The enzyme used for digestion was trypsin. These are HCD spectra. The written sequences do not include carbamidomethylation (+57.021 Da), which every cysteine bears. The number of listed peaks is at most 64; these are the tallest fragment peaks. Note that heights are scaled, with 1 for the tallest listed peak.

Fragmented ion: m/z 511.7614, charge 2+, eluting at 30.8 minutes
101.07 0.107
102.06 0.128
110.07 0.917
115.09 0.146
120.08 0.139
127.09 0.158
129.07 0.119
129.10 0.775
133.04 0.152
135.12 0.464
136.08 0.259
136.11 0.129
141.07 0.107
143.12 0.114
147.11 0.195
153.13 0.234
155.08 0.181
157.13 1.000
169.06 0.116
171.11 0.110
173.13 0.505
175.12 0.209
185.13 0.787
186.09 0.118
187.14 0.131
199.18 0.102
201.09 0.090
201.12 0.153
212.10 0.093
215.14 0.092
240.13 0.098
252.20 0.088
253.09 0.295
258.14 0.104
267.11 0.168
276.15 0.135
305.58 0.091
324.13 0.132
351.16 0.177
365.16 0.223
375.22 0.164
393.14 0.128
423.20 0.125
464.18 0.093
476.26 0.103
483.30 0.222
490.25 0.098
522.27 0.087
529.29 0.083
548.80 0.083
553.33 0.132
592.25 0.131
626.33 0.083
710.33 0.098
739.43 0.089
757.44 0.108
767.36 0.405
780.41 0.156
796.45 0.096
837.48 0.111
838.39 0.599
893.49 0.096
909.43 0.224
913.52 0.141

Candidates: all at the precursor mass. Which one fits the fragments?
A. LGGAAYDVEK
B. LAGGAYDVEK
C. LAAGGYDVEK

LAAGGYDVEK, labeled C. Totals of matched b and y ions: 6 for A, 7 for B and 9 for C.

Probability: 99%
Identified fragments: 102.06 = imm E, 129.10 = y1-H2O, 136.08 = imm Y, 147.11 = y1, 157.13 = a2, 185.13 = b2, 186.09 = int(AGG), 258.14 = y2-H2O, 276.15 = y2, 375.22 = y3, 393.14 = int(GGYD), 490.25 = y4, 710.33 = y6, 767.36 = y7, 838.39 = y8, 909.43 = y9